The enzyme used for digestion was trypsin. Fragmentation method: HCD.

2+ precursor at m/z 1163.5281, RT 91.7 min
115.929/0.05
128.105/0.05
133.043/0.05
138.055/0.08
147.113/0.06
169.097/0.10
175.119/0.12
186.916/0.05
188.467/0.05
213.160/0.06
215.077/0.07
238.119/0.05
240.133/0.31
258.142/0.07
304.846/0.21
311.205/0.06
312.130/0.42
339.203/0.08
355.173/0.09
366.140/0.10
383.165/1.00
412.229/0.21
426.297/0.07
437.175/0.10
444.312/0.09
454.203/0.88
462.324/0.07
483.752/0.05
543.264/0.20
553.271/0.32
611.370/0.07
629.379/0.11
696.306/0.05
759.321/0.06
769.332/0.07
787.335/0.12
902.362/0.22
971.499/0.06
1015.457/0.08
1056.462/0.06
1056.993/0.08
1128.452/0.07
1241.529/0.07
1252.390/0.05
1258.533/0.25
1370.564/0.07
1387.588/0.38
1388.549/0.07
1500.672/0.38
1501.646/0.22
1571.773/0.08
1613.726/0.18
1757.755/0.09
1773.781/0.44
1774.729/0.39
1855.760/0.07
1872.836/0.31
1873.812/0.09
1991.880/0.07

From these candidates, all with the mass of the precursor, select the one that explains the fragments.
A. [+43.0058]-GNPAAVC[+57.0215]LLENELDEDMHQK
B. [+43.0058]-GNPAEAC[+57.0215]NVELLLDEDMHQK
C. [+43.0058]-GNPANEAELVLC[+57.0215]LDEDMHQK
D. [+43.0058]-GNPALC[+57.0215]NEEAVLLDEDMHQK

A, which is [+43.0058]-GNPAAVC[+57.0215]LLENELDEDMHQK. Ion matches (b and y): 17 for A, 9 for B, 9 for C and 9 for D.

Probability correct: 0.99
Peak labels: y(1) 147.11, y(3) 412.23, y(4) 543.26, y(6) 787.34, y(7) 902.36, y(8) 1015.46, y(10) 1258.53, y(11) 1387.59, y(12) 1500.67, y(13) 1613.73, y(14) 1773.78, y(15) 1872.84, b(2) 215.08, b(3) 312.13, b(4) 383.17, b(5) 454.20, b(6) 553.27, y(2)-NH3 258.14, y(6)-H2O 769.33, y(11)-NH3 1370.56, b(4)-NH3 366.14, b(5)-NH3 437.18, a(4) 355.17, int. PA 169.10, int. PAA 240.13, int. PAAV 339.20, immonium C(cam) 133.04